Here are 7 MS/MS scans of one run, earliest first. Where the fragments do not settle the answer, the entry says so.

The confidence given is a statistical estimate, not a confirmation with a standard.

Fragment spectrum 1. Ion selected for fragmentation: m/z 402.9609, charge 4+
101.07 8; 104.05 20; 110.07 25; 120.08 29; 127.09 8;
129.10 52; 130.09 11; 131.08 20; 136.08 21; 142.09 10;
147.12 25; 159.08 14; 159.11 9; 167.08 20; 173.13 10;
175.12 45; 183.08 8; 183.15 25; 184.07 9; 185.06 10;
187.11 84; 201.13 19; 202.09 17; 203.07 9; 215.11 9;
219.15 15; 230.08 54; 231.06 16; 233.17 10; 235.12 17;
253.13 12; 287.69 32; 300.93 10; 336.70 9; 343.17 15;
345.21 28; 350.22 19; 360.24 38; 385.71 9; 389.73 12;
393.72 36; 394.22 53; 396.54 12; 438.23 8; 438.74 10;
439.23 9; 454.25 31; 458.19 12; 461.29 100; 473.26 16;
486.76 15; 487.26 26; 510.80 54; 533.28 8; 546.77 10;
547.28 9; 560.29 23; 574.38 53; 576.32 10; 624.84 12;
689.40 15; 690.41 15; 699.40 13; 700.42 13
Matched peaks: 175.12 y1 +R | 389.73 y6++ | 454.25 y7++ +E | 510.80 y8++ +L | 576.32 y9++ +M | 624.84 y10++ +P | 159.08 b2 +SA | 458.19 b5 +SDP | 131.08 a2 | 104.05 immonium M | 110.07 immonium H
Leading candidate: SASDPMLENRPVHR
How sure: secure
Chemical formula: C66H109N23O22S
Monoisotopic mass: 1607.7838 Da
Precursor error: +19.0 ppm

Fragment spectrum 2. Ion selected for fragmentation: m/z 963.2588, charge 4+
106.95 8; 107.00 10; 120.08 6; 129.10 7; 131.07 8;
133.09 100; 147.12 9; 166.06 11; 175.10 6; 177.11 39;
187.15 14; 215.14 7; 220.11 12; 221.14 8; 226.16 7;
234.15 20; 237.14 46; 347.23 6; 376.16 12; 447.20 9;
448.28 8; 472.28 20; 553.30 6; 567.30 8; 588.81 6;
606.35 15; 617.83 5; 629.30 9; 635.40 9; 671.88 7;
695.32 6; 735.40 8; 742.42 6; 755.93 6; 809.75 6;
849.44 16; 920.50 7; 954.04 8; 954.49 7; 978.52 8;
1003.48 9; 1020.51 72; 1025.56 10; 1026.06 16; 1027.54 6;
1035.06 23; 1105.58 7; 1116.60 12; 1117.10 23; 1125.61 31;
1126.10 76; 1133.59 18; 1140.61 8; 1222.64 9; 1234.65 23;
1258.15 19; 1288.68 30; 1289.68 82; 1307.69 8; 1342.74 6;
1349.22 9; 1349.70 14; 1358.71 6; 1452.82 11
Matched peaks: 147.12 y1 +K | 234.15 y2 +S | 347.23 y3 +L | 448.28 y4 +T | 606.35 y6 +GT | 735.40 y7 +E | 1020.51 y10 +GNN | 1133.59 y11 +I | 567.30 y11++ | 1234.65 y12 +T | 617.83 y12++ | 237.14 b2 +VH | 920.50 b9 | 1105.58 b11 +GQ | 553.30 b11++ | 588.81 b12++ +A | 978.52 b19++ | 1035.06 b20++ +I | 1222.64 b23++ +PYD | 1258.15 b24++ +A | 1307.69 b25++ +V | 129.10 y1-H2O | 1003.48 y10-NH3 | 1026.06 b20-H2O++ | 1349.70 b26-NH3++ | 376.16 int PYD | 447.20 int PYDA
Leading candidate: VHPLTEATAGQANTSLLNHIPYDAVTIGNNEGTTLSK picked at isotope +2
How sure: secure
Chemical formula: C166H267N47O58
Monoisotopic mass: 3846.9388 Da

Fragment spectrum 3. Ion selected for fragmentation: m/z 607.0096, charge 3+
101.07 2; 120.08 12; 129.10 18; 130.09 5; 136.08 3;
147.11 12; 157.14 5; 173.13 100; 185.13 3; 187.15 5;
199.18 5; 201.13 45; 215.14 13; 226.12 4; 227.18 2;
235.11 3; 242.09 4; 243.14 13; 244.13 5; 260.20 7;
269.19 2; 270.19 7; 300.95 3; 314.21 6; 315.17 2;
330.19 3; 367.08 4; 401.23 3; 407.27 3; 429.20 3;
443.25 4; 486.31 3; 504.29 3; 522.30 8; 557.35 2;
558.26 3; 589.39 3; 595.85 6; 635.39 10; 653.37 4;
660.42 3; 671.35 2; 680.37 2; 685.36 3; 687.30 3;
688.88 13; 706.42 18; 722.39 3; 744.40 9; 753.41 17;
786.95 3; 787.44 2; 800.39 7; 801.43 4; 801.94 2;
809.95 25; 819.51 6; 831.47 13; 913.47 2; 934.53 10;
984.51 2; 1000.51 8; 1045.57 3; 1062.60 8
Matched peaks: 147.11 y1 +K | 260.20 y2 +L | 407.27 y3 +F | 522.30 y4 +S(+27.99) | 635.39 y5 +L | 706.42 y6 +A | 819.51 y7 +L | 934.53 y8 +D | 1062.60 y9 +Q | 595.85 y10++ +K | 653.37 y11++ +D | 688.88 y12++ +A | 753.41 y13++ +E | 809.95 y14++ +L | 201.13 b2 +SL | 314.21 b3 +L | 1000.51 b9 | 129.10 y1-H2O | 130.09 y1-NH3 | 504.29 y4-H2O | 1045.57 y9-NH3 | 680.37 y12-NH3++ | 744.40 y13-H2O++ | 173.13 a2 | 157.14 int LA-CO | 185.13 int LA | 199.18 int LL-CO | 215.14 int LE-CO | 227.18 int LL | 243.14 int LE | 244.13 int DK | 315.17 int ADK | 429.20 int LEAD | 101.07 immonium Q | 120.08 immonium F
Leading candidate: SLLEADKQDLALS(+27.99)FLK
How sure: probable
Chemical formula: C82H135N19O27
Monoisotopic mass: 1817.9775 Da
Precursor error: +16.2 ppm

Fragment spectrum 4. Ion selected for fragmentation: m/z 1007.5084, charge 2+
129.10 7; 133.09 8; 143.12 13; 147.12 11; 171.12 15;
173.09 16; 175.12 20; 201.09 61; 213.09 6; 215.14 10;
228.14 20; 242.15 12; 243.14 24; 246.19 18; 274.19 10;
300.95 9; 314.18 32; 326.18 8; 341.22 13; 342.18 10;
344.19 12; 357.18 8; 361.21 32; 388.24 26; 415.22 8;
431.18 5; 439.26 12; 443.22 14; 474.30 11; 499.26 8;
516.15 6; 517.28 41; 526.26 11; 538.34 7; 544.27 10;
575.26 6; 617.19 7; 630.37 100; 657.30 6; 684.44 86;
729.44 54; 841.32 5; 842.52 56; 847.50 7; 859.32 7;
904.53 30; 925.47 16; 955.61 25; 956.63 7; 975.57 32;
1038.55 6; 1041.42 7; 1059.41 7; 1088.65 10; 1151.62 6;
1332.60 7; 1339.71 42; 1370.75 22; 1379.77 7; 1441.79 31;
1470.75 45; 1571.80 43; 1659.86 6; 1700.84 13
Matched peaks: 175.12 y1 +R | 274.19 y2 +V | 388.24 y3 +N | 517.28 y4 +E | 630.37 y5 +L | 729.44 y6 +V | 842.52 y7 +L | 955.61 y8 +I | 1339.71 y12 | 1470.75 y13 +M | 1571.80 y14 +T | 1700.84 y15 +E | 201.09 b2 +AE | 314.18 b3 +I | 443.22 b4 +E | 544.27 b5 +T | 1059.41 b10 | 526.26 b5-H2O | 657.30 b6-H2O | 173.09 a2 | 415.22 a4 | 215.14 int EI-CO | 243.14 int EI | 326.18 int IET-H2O | 344.19 int IET | 357.18 int LEN
Leading candidate: AEIETMN(-17.03)DGDILVLENVR
How sure: favoured

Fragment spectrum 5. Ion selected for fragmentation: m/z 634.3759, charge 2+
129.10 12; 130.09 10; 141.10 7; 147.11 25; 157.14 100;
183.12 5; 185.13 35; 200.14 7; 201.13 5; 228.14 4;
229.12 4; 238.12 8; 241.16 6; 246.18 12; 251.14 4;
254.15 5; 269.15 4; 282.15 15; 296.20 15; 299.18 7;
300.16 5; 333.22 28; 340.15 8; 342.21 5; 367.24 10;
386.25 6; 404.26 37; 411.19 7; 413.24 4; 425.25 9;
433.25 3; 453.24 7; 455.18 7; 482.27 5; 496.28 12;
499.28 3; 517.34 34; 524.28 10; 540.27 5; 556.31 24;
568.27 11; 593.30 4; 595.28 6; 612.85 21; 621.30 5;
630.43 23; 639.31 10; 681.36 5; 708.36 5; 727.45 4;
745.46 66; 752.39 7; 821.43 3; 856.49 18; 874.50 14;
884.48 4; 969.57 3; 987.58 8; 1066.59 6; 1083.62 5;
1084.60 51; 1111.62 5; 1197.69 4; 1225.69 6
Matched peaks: 147.11 y1 +K | 246.18 y2 +V | 333.22 y3 +S | 404.26 y4 +A | 517.34 y5 +I | 630.43 y6 +I | 745.46 y7 +D | 856.49 y8 +E(-18.01) | 969.57 y9 +I | 1083.62 y10 +N | 185.13 b2 +AL | 299.18 b3 +N | 129.10 y1-H2O | 130.09 y1-NH3 | 386.25 y4-H2O | 727.45 y7-H2O | 1066.59 y10-NH3 | 282.15 b3-NH3 | 621.30 b6-NH3 | 157.14 a2 | 200.14 int LN-CO | 201.13 int DI-CO | 228.14 int LN | 229.12 int DI | 340.15 int IE(-18.01)D | 342.21 int DII | 413.24 int DIIA | 453.24 int IE(-18.01)DI
Leading candidate: ALNIE(-18.01)DIIASVK
How sure: uncertain
Lower-ranked matches: ALNIED(-18.01)IIASVK, outside chance

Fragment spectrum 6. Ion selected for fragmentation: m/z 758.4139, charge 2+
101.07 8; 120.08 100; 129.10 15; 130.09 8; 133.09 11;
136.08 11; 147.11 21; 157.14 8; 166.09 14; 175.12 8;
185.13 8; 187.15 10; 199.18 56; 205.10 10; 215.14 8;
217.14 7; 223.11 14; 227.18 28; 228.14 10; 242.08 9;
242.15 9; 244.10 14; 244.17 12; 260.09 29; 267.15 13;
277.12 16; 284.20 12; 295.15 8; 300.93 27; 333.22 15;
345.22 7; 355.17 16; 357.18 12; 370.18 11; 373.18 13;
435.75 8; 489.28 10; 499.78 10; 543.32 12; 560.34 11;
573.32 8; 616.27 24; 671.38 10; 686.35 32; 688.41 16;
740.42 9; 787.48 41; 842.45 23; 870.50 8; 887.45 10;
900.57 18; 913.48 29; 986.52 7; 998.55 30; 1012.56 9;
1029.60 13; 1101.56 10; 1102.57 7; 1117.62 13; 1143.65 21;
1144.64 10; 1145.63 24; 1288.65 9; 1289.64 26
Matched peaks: 147.11 y1 +K | 333.22 y3 +SV | 688.41 y6 +QNL | 787.48 y7 +V | 900.57 y8 +I | 1029.60 y9 +E | 1143.65 y10 +N | 260.09 b2 +(+43.01)-DT | 373.18 b3 +L | 616.27 b5 +NE | 129.10 y1-H2O | 130.09 y1-NH3 | 543.32 y5-NH3 | 671.38 y6-NH3 | 242.08 b2-H2O | 355.17 b3-H2O | 357.18 int LNE | 101.07 immonium Q
Leading candidate: (+43.01)-DTLNEIVQNLSVK
How sure: probable
Chemical formula: C64H110N18O24
Monoisotopic mass: 1514.7940 Da
Precursor error: +12.7 ppm

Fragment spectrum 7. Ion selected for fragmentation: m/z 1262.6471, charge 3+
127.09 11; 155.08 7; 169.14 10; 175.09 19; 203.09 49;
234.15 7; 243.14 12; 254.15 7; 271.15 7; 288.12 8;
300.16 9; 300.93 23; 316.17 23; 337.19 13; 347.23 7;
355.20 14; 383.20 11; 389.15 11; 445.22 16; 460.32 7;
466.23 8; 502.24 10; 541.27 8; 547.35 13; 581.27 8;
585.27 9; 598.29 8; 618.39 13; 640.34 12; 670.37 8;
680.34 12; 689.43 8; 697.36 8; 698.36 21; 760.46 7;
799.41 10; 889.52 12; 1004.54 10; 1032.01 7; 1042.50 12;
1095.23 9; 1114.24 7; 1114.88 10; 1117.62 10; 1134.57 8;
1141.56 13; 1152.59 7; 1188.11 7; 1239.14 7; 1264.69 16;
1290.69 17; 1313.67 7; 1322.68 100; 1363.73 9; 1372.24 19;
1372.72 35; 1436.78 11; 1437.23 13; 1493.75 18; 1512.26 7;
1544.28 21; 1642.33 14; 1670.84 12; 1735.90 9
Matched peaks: 234.15 y2 +SK | 347.23 y3 +L | 460.32 y4 +L | 547.35 y5 +S | 618.39 y6 +A | 689.43 y7 +A | 760.46 y8 +A | 889.52 y9 +E | 1004.54 y10 +D | 1117.62 y11 +L | 1264.69 y12 +F | 1032.01 y19++ | 1152.59 y21++ +LQ | 1188.11 y22++ +A | 1322.68 y25++ +PAT | 1372.24 y26++ +V | 1493.75 y28++ +NE | 1544.28 y29++ +T | 1642.33 y31++ +PV | 1670.84 y32++ +G | 203.09 b2 +AM | 316.17 b3 +I | 445.22 b4 +E | 502.24 b5 +G | 698.36 b7 +PV | 799.41 b8 +T | 1042.50 b10 +NE | 1141.56 b11 +V | 1290.69 y25-CH4SO++ | 1313.67 y25-H2O++ | 1363.73 y26-NH3++ | 680.34 b7-H2O | 175.09 a2 | 670.37 a7 | 127.09 int GP-CO | 155.08 int GP | 243.14 int IE | 254.15 int GPV | 300.16 int IEG | 355.20 int GPVT | 383.20 int EGPV | 541.27 int PVTNE | 640.34 int PVTNEV
Leading candidate: AMIEGPVTNEVPATALQSHDNVM(+15.99)VFLDEAAASLLSK picked at isotope +1
How sure: probable
Chemical formula: C164H266N42O56S2
Monoisotopic mass: 3783.8699 Da

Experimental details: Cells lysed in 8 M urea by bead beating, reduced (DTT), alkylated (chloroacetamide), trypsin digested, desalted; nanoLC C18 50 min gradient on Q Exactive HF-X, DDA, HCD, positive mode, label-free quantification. Conditions of this sample: material: bacterial cells; medium: meat simulation medium; time: exponential growth phase. The enzyme used for digestion was trypsin. Acquisition: HCD on Q Exactive HF-X.